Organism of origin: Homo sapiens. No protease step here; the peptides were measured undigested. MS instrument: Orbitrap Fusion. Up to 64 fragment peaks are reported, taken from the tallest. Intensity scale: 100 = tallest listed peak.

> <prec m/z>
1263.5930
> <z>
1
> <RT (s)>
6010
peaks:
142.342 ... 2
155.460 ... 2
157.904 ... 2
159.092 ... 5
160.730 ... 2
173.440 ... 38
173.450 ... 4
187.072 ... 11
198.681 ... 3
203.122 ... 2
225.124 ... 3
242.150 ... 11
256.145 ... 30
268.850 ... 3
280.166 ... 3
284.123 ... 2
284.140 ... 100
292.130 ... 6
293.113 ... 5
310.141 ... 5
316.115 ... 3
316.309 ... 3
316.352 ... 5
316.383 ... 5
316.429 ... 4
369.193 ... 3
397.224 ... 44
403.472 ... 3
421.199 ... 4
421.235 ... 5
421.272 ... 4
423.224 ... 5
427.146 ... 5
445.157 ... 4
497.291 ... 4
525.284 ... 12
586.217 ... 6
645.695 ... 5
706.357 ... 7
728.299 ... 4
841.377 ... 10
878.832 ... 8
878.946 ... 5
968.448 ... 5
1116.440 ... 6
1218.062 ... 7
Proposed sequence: EEGEIPWLQY (confidence 90%)
Modified residues: none | Error: +3.0 ppm | Backbone bonds with an ion: 5 of 9 | Precursor neutral mass: 1262.586 Da
Marked peaks: 159.092 W immonium | 292.130 y2-H2O | 310.141 y2 | 316.115 b3 | 423.224 y3 | 445.157 b4 | 706.357 y5 | 841.377 b7